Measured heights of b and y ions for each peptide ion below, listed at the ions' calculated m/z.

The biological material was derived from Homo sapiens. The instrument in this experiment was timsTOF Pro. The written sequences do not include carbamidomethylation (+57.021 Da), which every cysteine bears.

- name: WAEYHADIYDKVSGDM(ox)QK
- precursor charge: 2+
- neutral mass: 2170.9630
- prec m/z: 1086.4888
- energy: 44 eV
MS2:
422.207 1000 = y3+
550.230 671 = b4+
681.287 631 = y6+
687.289 631 = b5+
758.326 316 = b6+
780.356 329 = y7+
873.353 526 = b7+
908.451 434 = y8+
986.437 842 = b8+
1023.478 684 = y9+
1186.541 540 = y10+
1264.527 526 = b10+

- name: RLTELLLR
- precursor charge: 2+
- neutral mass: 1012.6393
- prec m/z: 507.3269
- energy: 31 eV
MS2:
288.203 1000 = y2+
371.240 208 = b3+
401.287 201 = y3+
500.283 780 = b4+
514.371 560 = y4+
613.367 855 = b5+
643.414 145 = y5+
726.451 899 = b6+
744.461 384 = y6+
839.535 321 = b7+
857.545 447 = y7+

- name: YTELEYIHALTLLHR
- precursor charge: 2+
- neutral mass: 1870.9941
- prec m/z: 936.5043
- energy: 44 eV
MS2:
265.118 202 = b2+
312.178 425 = y2+
394.161 492 = b3+
425.262 657 = y3+
507.245 716 = b4+
538.346 492 = y4+
636.288 82 = b5+
639.394 1000 = y5+
752.478 425 = y6+
799.351 299 = b6+
823.515 821 = y7+
912.435 231 = b7+
960.574 739 = y8+
1049.494 597 = b8+
1073.658 463 = y9+
1236.721 321 = y10+
1334.663 328 = b11+
1365.764 485 = y11+

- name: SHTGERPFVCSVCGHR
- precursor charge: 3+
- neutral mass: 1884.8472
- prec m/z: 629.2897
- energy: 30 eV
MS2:
225.098 611 = b2+
312.178 324 = y2+
326.146 367 = b3+
369.199 349 = y3+
438.184 252 = y7++
456.720 554 = b8++
506.254 248 = b9++
512.210 115 = b5+
529.230 133 = y4+
586.269 317 = b10++
609.779 317 = y10++
628.298 166 = y5+
629.785 255 = b11++
668.311 187 = b6+
679.320 237 = b12++
687.830 212 = y11++
715.330 313 = y6+
765.364 108 = b7+
780.862 331 = y13++
831.385 1000 = y14++
856.375 130 = b15++
875.361 169 = y7+
899.915 219 = y15++
912.432 183 = b8+
974.430 126 = y8+
1011.501 36 = b9+
1121.498 40 = y9+

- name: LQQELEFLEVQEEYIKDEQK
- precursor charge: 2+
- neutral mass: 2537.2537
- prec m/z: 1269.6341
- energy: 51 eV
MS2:
370.208 750 = b3+
404.214 867 = y3+
499.251 1000 = b4+
519.241 217 = y4+
612.335 667 = b5+
647.336 383 = y5+
741.378 650 = b6+
760.420 183 = y6+
923.483 1000 = y7+
1001.530 600 = b8+
1052.526 717 = y8+
1130.573 850 = b9+
1181.568 867 = y9+
1229.641 400 = b10+
1408.695 383 = y11+
1537.738 717 = y12+

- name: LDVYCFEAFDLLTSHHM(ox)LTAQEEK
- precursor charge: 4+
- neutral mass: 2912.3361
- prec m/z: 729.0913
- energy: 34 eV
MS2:
229.118 520 = b2+
276.155 579 = y2+
328.187 585 = b3+
405.198 296 = y3+
483.234 171 = y8++
491.250 474 = b4+
533.257 401 = y4+
551.763 454 = y9++
604.294 822 = y5+
620.293 559 = y10++
651.281 309 = b5+
663.809 684 = y11++
705.341 276 = y6+
714.333 697 = y12++
770.875 592 = y13++
798.349 349 = b6+
818.425 460 = y7+
827.417 1000 = y14++
884.930 651 = y15++
927.392 612 = b7+
958.465 296 = y16++
965.461 243 = y8+
993.983 441 = y17++
998.429 230 = b8+
1058.504 533 = y18++
1102.520 263 = y9+
1132.039 697 = y19++
1212.054 540 = y20++
1239.579 296 = y10+
1293.586 158 = y21++
1326.611 66 = y11+
1427.658 276 = y12+

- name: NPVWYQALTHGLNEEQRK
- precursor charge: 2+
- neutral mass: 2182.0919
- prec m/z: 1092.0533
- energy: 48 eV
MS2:
212.103 477 = b2+
431.272 679 = y3+
497.251 395 = b4+
560.315 440 = y4+
660.314 376 = b5+
788.373 1000 = b6+
973.506 266 = y8+
1267.622 367 = b11+
1324.697 101 = y11+

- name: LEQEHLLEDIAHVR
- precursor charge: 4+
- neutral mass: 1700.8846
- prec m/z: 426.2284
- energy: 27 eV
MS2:
243.134 451 = b2+
274.187 235 = y2+
411.246 931 = y3+
482.283 1000 = y4+
646.330 363 = b11++
710.394 500 = y6+
952.521 206 = y8+
1065.605 343 = y9+

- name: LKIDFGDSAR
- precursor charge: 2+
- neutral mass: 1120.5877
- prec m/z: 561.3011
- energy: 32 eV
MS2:
333.188 684 = y3+
355.270 221 = b3+
448.215 274 = y4+
470.297 495 = b4+
505.237 463 = y5+
617.366 495 = b5+
652.305 811 = y6+
767.332 1000 = y7+
789.414 589 = b7+
880.416 568 = y8+
947.483 274 = b9+
1008.511 368 = y9+

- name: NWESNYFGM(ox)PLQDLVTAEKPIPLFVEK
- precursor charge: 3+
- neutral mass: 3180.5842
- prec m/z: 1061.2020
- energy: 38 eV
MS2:
301.130 370 = b2+
430.172 761 = b3+
517.204 1000 = b4+
535.834 543 = y9++
631.247 188 = b5+
686.398 558 = y12++
732.429 254 = y6+
735.932 529 = y13++
794.310 602 = b6+
941.379 297 = b7+
970.559 268 = y17++
998.400 297 = b8+
1019.085 500 = y18++
1070.661 232 = y9+
1092.603 290 = y19++
1121.114 710 = y20++
1145.436 290 = b9+
1194.648 587 = y21++
1199.703 80 = y10+
1225.589 217 = b21++
1276.179 435 = y22++
1333.201 261 = y23++
1355.573 232 = b11+
1371.788 188 = y12+
1376.717 261 = y24++
1441.238 341 = y25++
1518.247 442 = b26++

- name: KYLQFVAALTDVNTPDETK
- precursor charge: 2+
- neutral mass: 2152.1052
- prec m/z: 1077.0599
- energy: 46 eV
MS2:
377.203 1000 = y3+
405.250 822 = b3+
589.283 658 = y5+
680.377 575 = b5+
690.330 877 = y6+
779.445 192 = b6+
804.373 384 = y7+
903.442 932 = y8+
921.519 329 = b8+
1034.603 521 = b9+
1119.516 370 = y10+